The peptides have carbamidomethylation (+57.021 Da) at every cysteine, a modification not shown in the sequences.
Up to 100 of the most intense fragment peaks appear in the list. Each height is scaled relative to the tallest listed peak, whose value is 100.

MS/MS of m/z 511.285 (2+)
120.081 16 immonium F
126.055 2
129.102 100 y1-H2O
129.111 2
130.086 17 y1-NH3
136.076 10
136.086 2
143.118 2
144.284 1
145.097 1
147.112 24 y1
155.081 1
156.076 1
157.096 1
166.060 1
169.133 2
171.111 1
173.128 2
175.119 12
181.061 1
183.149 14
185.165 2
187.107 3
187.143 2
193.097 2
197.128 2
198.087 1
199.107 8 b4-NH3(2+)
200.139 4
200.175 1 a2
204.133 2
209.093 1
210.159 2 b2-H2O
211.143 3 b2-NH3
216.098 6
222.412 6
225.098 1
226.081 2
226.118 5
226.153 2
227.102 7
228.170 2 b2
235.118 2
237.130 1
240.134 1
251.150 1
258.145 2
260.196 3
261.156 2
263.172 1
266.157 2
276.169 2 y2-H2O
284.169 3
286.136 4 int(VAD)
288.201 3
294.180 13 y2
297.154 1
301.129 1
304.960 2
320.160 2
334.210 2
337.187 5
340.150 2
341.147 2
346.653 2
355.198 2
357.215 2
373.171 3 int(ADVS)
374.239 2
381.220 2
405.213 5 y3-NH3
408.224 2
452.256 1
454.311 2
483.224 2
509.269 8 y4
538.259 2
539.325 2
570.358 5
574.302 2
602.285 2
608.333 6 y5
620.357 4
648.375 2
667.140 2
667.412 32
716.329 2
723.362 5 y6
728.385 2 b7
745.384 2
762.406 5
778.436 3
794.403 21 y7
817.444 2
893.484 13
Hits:
1) KVADVSQFK 99%
Chemical formula: C46H76N12O14; Explained intensity: 50%; Bond coverage: 6 of 8; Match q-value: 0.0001; From protein: Protein lin-9 homolog (Lin9, Q8C735); Position in protein: 202-210; Taxon: Mus musculus; Measured neutral mass: 1020.555 Da; Residues whose order the peaks leave open: K1-V2, S6-Q7
Probably co-isolated: KPEPPVNLK [z=2] - 226.153 b2 | 260.196 y2 | 355.198 b3 | 374.239 y3 | 570.358 y5 | 667.412 y6 | 762.406 b7

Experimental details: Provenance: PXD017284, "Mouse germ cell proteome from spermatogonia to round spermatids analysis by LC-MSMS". Species sampled: Mus musculus. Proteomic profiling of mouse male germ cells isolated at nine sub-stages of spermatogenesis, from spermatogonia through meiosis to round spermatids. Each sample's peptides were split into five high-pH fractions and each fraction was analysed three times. Sample details: material: male germ cells; fraction: fraction 3. enzyme=trypsin. Instrument and fragmentation method: Q Exactive HF, HCD.